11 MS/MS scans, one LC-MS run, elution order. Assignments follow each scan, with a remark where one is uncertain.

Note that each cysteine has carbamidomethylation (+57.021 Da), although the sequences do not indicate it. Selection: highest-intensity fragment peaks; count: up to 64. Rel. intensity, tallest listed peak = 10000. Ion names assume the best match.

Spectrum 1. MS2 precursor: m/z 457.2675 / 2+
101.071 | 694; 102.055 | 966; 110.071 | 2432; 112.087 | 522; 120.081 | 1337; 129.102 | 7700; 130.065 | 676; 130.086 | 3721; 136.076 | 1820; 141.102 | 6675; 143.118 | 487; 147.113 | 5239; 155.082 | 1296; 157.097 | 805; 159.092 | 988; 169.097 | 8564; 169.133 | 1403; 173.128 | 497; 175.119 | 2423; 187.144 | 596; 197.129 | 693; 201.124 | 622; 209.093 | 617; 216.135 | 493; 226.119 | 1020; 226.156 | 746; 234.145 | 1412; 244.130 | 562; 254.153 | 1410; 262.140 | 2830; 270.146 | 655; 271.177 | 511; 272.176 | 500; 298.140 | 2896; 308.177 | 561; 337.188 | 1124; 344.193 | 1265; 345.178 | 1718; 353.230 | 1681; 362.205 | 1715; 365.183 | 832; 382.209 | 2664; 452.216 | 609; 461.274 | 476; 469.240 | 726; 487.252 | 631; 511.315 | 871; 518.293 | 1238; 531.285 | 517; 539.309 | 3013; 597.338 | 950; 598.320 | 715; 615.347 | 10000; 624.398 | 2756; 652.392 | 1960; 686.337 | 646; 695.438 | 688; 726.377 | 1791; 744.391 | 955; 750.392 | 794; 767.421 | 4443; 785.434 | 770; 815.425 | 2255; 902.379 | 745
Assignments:
| m/z | ion |
|---|---|
| 147.11 | y1+ |
| 262.14 | y2+ |
| 353.23 | b3+ |
| 539.31 | b4+ |
| 652.39 | b5+ |
| 767.42 | b6+ |
| 129.10 | y1-H2O+ |
| 130.09 | y1-NH3+ |
| 244.13 | y2-H2O+ |
| 750.39 | b6-NH3+ |
| 511.32 | a4+ |
| 624.40 | a5+ |
| 112.09 | imm(R-NH3) |
| 159.09 | imm(W) |
Proposed sequence: RPVWLDK
Confidence: 55%
Could also be: none in contention
Measured neutral mass: 912.520 Da

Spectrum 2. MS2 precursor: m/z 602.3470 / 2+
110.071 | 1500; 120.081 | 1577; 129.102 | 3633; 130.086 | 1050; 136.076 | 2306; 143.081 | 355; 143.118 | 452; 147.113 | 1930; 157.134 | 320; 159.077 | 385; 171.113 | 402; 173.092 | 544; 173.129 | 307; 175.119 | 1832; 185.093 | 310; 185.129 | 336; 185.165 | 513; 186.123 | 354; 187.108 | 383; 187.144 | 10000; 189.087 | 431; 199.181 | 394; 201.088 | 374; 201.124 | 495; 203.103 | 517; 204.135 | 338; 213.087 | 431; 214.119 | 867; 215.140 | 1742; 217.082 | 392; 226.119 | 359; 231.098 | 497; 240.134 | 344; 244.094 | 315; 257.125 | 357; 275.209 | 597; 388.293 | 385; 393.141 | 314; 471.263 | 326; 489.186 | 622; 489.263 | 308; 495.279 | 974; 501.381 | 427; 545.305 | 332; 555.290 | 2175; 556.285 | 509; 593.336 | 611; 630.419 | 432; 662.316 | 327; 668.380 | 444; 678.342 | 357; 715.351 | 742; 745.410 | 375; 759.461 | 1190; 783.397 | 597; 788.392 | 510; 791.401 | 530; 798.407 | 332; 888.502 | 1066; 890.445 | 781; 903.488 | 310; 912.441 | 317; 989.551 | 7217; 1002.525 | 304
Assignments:
| m/z | ion |
|---|---|
| 147.11 | y1+ |
| 275.21 | y2+ |
| 388.29 | y3+ |
| 501.38 | y4+ |
| 630.42 | y5+ |
| 759.46 | y6+ |
| 888.50 | y7+ |
| 989.55 | y8+ |
| 495.28 | y8++ |
| 215.14 | b2+ |
| 129.10 | y1-H2O+ |
| 130.09 | y1-NH3+ |
| 187.14 | a2+ |
| 593.34 | p-H2O++ |
| 203.10 | TE-CO internal |
| 213.09 | TE-H2O internal |
| 231.10 | TE internal |
| 489.19 | TEEE internal |
Proposed sequence: TITEEELLKK
Confidence: 99%
Could also be: none in contention
PTMs: none | Formula: C53H94N12O19 | Measured neutral mass: 1202.679 Da | Residues the ladder does not order: T1-I2

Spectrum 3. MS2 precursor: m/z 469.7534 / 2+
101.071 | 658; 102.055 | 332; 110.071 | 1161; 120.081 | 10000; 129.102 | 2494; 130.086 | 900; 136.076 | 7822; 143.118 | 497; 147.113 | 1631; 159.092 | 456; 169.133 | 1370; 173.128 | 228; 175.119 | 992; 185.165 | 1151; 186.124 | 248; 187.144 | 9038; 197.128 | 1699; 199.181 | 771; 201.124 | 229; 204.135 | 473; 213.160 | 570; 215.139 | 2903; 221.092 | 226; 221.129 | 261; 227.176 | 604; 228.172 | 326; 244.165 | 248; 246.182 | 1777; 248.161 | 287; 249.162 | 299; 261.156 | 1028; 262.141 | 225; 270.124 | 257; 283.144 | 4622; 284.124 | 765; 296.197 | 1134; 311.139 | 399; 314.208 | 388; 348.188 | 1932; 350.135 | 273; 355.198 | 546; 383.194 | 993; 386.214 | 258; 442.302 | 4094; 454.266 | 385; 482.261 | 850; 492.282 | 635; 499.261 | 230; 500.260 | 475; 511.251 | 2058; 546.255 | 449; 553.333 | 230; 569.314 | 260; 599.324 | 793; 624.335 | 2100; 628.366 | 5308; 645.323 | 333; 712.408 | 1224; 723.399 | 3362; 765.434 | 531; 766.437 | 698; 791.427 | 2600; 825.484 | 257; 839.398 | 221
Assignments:
| m/z | ion |
|---|---|
| 147.11 | y1+ |
| 246.18 | y2+ |
| 442.30 | y4+ |
| 628.37 | y6+ |
| 791.43 | y7+ |
| 311.14 | b2+ |
| 129.10 | y1-H2O+ |
| 130.09 | y1-NH3+ |
| 228.17 | y2-H2O+ |
| 553.33 | y5-H2O+ |
| 283.14 | a2+ |
| 169.13 | PV-CO internal |
| 197.13 | PV internal |
| 221.09 | YG internal |
| 284.12 | GEP internal |
| 296.20 | PVV internal |
| 350.14 | YGE internal |
| 383.19 | GEPV internal |
| 102.06 | imm(E) |
| 120.08 | imm(F) |
| 136.08 | imm(Y) |
Proposed sequence: FYGEPVVK
Confidence: 80%
Could also be: none in contention
Measured neutral mass: 937.492 Da

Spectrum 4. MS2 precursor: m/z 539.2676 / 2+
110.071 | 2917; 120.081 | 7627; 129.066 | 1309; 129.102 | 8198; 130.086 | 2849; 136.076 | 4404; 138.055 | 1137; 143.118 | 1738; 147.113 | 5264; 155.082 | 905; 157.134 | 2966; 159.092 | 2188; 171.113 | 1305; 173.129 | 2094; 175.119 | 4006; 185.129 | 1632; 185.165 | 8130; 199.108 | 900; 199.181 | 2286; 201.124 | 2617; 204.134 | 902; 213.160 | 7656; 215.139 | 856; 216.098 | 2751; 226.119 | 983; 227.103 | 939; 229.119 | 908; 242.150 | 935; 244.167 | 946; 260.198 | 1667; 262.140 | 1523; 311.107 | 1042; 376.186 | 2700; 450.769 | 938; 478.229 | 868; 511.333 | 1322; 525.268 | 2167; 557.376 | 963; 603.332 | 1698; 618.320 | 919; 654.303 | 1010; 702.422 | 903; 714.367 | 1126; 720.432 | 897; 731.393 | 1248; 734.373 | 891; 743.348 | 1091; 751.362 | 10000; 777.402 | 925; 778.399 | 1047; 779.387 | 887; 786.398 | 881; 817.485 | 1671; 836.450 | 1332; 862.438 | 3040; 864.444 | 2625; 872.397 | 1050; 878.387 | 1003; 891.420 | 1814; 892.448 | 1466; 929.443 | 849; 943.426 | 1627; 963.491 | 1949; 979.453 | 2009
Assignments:
| m/z | ion |
|---|---|
| 147.11 | y1+ |
| 262.14 | y2+ |
| 603.33 | y5+ |
| 731.39 | y6+ |
| 862.44 | y7+ |
| 216.10 | b2+ |
| 129.10 | y1-H2O+ |
| 130.09 | y1-NH3+ |
| 714.37 | y6-NH3+ |
Proposed sequence: TNMQDLIDK
Confidence: 90%
Could also be: none in contention
PTMs: none | Formula: C44H76N12O17S | Measured neutral mass: 1076.521 Da | Residues the ladder does not order: T1-N2, D5-I7

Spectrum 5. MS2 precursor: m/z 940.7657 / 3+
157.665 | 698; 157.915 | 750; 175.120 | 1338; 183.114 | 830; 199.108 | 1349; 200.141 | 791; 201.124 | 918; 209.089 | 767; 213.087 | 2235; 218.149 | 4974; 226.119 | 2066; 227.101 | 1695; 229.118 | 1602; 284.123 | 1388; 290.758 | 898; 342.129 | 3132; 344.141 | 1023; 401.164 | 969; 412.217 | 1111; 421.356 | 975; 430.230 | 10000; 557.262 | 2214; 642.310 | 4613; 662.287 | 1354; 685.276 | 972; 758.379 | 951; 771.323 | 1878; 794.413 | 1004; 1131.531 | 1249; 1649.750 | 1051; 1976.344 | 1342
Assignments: no ion series assigned
Proposed sequence: no confident match
Measured neutral mass: 2819.275 Da

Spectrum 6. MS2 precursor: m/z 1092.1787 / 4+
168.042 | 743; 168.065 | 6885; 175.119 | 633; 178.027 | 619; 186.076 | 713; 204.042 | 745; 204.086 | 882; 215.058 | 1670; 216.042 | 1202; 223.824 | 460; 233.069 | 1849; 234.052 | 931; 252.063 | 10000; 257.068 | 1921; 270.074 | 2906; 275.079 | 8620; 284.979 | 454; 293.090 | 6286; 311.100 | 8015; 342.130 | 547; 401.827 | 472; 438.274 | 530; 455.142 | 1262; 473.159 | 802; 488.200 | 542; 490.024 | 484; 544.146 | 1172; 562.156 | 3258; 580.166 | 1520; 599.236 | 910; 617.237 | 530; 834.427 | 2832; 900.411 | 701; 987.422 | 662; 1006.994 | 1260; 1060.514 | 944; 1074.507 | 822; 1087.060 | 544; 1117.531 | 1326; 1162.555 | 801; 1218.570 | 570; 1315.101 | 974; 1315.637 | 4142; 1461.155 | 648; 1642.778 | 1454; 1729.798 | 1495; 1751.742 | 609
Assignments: no ion series assigned
Proposed sequence: none found
Measured neutral mass: 4364.686 Da

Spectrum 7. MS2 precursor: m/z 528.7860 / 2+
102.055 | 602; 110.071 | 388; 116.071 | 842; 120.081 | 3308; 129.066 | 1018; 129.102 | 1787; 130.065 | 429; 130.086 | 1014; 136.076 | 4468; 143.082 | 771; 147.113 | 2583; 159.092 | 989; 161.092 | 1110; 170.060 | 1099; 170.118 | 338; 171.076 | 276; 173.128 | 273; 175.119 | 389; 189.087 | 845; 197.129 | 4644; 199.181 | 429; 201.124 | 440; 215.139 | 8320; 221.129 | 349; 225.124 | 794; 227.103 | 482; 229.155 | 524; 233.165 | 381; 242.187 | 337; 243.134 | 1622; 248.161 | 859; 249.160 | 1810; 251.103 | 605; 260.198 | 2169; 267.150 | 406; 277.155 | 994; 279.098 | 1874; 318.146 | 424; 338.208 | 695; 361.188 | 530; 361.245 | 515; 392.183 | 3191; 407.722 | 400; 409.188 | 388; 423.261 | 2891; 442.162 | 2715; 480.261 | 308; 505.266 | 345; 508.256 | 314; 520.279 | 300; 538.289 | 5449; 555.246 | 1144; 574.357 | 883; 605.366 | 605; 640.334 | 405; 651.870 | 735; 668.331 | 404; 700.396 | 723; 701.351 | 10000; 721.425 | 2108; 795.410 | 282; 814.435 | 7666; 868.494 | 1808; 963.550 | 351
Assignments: no ion series assigned
Proposed sequence: no reliable match
Measured neutral mass: 1055.557 Da

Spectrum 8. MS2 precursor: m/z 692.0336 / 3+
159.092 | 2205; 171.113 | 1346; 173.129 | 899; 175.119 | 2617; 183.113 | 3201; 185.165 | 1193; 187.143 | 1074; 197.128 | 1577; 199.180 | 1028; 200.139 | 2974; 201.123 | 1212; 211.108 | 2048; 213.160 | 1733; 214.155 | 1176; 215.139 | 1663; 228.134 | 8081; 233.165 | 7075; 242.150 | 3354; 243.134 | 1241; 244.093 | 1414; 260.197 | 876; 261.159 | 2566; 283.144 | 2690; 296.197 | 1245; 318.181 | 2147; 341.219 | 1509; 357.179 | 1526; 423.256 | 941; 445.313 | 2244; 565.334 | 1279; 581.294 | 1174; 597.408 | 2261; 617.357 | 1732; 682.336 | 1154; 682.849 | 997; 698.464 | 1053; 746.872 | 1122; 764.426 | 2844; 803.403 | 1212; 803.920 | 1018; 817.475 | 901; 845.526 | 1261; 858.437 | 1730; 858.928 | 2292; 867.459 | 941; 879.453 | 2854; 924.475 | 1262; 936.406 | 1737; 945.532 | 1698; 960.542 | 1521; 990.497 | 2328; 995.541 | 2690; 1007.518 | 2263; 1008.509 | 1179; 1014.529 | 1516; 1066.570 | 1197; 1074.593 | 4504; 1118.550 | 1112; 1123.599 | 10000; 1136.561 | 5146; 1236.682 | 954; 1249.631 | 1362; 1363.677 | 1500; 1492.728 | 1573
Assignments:
| m/z | ion |
|---|---|
| 1007.52 | y8+ |
| 1136.56 | y9+ |
| 1249.63 | y10+ |
| 1363.68 | y11+ |
| 682.34 | y11++ |
| 1492.73 | y12+ |
| 746.87 | y12++ |
| 803.40 | y13++ |
| 228.13 | b2+ |
| 341.22 | b3+ |
| 990.50 | y8-NH3+ |
| 1118.55 | y9-H2O+ |
| 858.44 | y14-H2O++ |
| 858.93 | y14-NH3++ |
| 211.11 | b2-NH3+ |
| 565.33 | b5-NH3+ |
| 200.14 | a2+ |
| 357.18 | LEN internal |
Proposed sequence: VQIQLENLESSVRDRCK
Confidence: 90%
Could also be: none in contention
PTMs: only the fixed ones | Formula: C85H148N28O30S | Measured neutral mass: 2073.079 Da | Residues the ladder does not order: V1-Q2, S10-K17

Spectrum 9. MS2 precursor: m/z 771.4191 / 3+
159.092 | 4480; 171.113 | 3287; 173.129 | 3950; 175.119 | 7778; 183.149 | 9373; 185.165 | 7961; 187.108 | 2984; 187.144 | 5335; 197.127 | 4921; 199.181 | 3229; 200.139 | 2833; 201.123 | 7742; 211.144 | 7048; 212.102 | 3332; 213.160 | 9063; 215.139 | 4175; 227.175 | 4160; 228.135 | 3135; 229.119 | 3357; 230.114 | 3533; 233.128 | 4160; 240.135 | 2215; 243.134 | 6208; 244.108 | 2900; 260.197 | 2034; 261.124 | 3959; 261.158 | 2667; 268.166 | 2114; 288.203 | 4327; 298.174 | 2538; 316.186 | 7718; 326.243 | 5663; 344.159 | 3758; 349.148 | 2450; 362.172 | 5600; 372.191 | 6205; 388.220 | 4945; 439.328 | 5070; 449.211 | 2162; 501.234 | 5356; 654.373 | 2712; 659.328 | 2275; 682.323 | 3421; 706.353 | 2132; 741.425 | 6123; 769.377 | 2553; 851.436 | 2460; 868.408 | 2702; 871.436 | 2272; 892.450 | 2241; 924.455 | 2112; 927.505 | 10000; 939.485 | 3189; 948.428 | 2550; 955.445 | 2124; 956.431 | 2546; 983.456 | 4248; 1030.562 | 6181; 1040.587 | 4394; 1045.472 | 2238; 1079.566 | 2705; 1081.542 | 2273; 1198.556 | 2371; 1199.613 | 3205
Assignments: no ion series assigned
Proposed sequence: no peptide assigned
Measured neutral mass: 2311.235 Da

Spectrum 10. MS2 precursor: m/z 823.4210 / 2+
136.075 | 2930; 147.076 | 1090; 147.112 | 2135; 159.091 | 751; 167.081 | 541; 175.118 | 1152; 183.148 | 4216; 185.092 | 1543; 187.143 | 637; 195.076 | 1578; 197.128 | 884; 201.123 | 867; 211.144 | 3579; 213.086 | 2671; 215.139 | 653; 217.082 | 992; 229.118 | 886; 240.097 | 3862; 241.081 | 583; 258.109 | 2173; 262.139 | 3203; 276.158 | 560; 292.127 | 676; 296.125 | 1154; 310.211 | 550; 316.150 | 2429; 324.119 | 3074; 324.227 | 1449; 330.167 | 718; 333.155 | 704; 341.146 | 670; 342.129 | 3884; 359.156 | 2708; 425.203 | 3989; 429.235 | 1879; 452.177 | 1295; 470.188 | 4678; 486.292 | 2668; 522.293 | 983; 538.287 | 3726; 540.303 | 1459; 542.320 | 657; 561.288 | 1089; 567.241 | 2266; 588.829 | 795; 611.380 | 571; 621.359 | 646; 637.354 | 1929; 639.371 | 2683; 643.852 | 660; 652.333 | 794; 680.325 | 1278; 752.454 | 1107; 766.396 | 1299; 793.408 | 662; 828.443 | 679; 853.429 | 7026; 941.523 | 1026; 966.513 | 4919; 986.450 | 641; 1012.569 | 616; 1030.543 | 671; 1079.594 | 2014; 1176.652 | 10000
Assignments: no ion series assigned
Proposed sequence: no reliable match
Measured neutral mass: 1644.827 Da

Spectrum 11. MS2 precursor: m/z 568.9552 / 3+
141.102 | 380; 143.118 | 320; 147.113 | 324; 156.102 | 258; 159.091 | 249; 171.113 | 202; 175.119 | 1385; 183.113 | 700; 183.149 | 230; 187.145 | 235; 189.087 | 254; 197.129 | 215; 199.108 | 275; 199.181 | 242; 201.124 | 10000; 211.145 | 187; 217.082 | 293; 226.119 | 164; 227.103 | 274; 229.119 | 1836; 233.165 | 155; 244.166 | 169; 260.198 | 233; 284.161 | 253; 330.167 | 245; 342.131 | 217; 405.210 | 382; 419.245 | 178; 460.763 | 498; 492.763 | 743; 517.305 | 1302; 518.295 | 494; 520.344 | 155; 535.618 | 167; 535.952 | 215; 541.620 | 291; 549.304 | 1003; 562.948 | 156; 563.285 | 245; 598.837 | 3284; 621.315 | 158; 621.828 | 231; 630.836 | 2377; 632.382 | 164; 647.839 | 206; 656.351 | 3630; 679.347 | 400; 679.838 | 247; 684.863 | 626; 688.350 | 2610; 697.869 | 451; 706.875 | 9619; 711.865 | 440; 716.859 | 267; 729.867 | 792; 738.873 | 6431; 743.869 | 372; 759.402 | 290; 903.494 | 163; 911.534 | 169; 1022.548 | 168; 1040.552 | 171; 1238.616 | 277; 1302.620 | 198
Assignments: no ion series assigned
Proposed sequence: unassigned
Measured neutral mass: 1703.844 Da

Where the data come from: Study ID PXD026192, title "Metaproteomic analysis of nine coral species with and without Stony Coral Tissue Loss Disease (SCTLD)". Recorded for this sample: organism: Meandrina meandrites; material: coral nubbin (tissue with skeleton). The digest was prepared with trypsin. For these measurements the instrument was Orbitrap Fusion Lumos.